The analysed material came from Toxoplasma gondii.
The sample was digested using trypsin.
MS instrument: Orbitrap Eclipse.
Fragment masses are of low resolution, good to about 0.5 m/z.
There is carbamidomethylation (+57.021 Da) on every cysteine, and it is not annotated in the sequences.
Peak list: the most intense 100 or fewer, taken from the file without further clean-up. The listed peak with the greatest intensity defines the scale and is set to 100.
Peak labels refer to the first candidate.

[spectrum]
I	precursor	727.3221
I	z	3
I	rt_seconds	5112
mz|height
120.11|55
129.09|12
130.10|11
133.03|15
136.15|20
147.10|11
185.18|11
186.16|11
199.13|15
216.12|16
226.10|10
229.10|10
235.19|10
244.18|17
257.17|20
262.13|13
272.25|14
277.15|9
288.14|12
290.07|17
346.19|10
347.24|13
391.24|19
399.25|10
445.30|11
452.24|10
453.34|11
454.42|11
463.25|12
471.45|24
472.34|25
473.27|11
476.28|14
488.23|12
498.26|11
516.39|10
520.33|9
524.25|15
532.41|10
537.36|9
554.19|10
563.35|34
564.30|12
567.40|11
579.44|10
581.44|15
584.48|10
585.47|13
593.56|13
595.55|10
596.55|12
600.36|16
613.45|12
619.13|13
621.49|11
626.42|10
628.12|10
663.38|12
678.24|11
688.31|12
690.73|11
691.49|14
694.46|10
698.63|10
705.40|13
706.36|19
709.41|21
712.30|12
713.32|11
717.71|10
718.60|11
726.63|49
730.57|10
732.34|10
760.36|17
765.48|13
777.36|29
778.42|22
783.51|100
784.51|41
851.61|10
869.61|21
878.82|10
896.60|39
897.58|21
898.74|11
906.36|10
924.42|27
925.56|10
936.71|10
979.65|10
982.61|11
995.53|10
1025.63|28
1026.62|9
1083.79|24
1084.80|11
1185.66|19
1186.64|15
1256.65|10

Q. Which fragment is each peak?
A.
* 347.24 = y3
* 476.28 = y4
* 563.35 = y5
* 783.51 = y7
* 896.60 = y8
* 1025.63 = y9
* 1185.66 = y10
* 593.56 = y10²⁺
* 1256.65 = y11
* 244.18 = b2
* 391.24 = b3
* 520.33 = b4
* 706.36 = b6
* 777.36 = b7
* 924.42 = b8
* 995.53 = b9
* 498.26 = b9²⁺
* 709.41 = y6-NH3
* 765.48 = y7-H2O
* 688.31 = b6-H2O
* 760.36 = b7-NH3
* 120.11 = F immonium
* 136.15 = Y immonium
* 564.30 = y5 M+1
* 784.51 = y7 M+1
* 897.58 = y8 M+1
* 925.56 = b8 M+1
* 1026.62 = y9 M+1
* 1186.64 = y10 M+1

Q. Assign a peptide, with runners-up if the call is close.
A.
- NEFEADAFACELGYSESLK: 0.99

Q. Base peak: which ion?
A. m/z 783.51 represents y7, namely the last 7 residues (GYSESLK), charge 1+.

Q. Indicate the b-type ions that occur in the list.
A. b2, b3, b4, b6, b7, b8 and b9.